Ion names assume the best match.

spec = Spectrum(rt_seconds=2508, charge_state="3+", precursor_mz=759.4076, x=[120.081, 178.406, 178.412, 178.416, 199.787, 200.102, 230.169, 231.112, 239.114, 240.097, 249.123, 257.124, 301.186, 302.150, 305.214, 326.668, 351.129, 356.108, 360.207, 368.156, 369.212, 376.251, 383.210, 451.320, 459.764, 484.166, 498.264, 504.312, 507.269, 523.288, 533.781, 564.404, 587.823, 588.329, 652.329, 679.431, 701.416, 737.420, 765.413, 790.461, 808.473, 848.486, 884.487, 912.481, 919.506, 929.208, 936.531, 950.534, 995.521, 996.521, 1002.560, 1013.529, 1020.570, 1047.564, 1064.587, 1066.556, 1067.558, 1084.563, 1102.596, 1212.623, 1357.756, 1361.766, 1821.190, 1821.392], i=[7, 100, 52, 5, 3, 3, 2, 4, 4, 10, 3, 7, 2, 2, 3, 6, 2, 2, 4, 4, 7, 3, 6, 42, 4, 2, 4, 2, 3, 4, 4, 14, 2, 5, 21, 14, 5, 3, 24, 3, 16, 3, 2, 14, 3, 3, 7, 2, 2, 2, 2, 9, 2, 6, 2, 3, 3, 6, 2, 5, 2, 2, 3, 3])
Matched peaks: y1 (451.320); y2 (564.404); y3 (679.431); y4 (808.473); y5 (936.531); y6 (1064.587); b1 (376.251); b2 (523.288); b3 (652.329); b4 (765.413); b5 (912.481); b6 (1013.529); b7 (1084.563); b8 (1212.623); y4-H2O (790.461); y5-NH3 (919.506); y5-H2O²⁺ (459.764); y6-NH3 (1047.564); y7-H2O²⁺ (587.823); b3-CH4SO (588.329); b4-CH4SO (701.416); b5-CH4SO (848.486); b6-H2O (995.521); b7-CH4SO (1020.570); b7-H2O (1066.556); a4 (737.420); a5 (884.487); int. AQ (200.102); int. FT-H2O (231.112); int. FT (249.123); int. QQ (257.124); Imm-F (120.081); whole tag (305.214); b6-H2O isotope (996.521); b7-H2O isotope (1067.558)
Match: [TMTpro]-AM[Oxidation]EIFTAQQQEDIK[TMTpro] (confidence 99%)
Calculated mass: 2275.2015 Da; Precursor mass error: -0.2 ppm; Intensity explained: 51%; Cleavages seen: 13 of 13; Neutral mass: 2275.201 Da; Specificity: one end was not made by the enzyme; Residues whose order the peaks leave open: none

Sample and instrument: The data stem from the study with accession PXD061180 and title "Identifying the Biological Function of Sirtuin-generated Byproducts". The sample was obtained from Homo sapiens. Experimental condition: strain: HCT116; material: cell lysate; extract: soluble fraction after 48-58 °C heat gradient; multiplexed treatments: water control, O-acetyl-ADP-ribose, ADP-ribose, nicotinamide, NAD, AMP (1 mM each). Digestion: trypsin. Fragmentation: HCD; instrument: Orbitrap Fusion Lumos.